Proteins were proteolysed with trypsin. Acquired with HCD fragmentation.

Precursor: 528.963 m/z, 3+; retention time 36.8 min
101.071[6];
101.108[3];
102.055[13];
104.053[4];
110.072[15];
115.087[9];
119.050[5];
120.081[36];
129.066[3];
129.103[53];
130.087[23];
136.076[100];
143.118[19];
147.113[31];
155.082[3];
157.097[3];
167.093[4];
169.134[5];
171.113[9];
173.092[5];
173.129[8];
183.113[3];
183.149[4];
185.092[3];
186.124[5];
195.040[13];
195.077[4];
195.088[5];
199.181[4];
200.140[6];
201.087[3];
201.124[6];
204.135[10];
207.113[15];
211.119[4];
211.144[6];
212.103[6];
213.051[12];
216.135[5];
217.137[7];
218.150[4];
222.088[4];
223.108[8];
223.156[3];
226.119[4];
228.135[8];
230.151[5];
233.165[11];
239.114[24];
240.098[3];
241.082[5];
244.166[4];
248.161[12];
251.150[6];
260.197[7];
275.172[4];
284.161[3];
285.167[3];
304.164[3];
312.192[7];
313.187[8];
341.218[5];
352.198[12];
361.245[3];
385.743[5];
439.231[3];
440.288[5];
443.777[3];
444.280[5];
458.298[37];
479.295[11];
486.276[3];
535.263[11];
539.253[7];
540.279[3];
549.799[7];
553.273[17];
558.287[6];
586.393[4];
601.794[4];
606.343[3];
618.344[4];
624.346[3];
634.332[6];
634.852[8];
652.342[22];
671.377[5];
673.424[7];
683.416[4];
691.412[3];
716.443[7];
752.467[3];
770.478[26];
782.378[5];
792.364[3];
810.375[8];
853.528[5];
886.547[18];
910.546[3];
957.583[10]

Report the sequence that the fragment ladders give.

The neutral mass calculated from the precursor m/z 528.963 and charge 3+ is 1583.867 Da.

y series | from C-terminus | start H2O + H+ (19.018):
y1 147.113: +128.095 = K
y2 248.161: +101.048 = T
y3 361.245: +113.084 = L/I
y4 458.298: +97.053 = P
y5 586.393: +128.095 = K
y6 673.424: +87.031 = S
y7 770.478: +97.054 = P
How far from the last y ion to MH+? 814.40 = residues not identified by this step

b series (read from the N-terminus; start 1.007, a proton):
b2 239.114: +238.107 = a gap consistent with H + T
b3 352.198: +113.084 = L/I
b4 439.231: +87.033 = S
b5 553.273: +114.042 = N
b6 652.342: +99.069 = V

b 652.342 plus y 770.478 differs from the neutral mass plus two protons by 163.06 = Y

Combined: [238.107 Da]LSNVYPSKPLTK. These steps give only the mass of each gap. L = Leu or Ile.

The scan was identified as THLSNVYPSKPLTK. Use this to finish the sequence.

- TH: calculated 238.107, observed 238.107
Peptide mass: 1583.867 Da (calculated).

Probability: 0.99
Fragment annotation: 101.11 = imm. K, 110.07 = imm. H, 129.10 = y1-H2O, 130.09 = y1-NH3, 136.08 = imm. Y, 147.11 = y1, 157.10 = internal PS-CO, 173.13 = internal LS-CO, 183.11 = internal LS-H2O, 183.15 = internal PL-CO, 185.09 = internal PS, 201.12 = internal LS, 211.12 = a2, 211.14 = internal PL, 216.14 = internal SK, 223.16 = internal HL-CO, 230.15 = y2-H2O, 239.11 = b2, 248.16 = y2, 251.15 = internal HL, 312.19 = internal PLT, 313.19 = internal PSK, 352.20 = b3, 361.25 = y3, 385.74 = y7 2+, 439.23 = b4, 440.29 = y4-H2O, 458.30 = y4, 535.26 = b5-H2O, 553.27 = b5, 586.39 = y5, 624.35 = a6, 634.33 = b6-H2O, 652.34 = b6, 673.42 = y6, 752.47 = y7-H2O, 770.48 = y7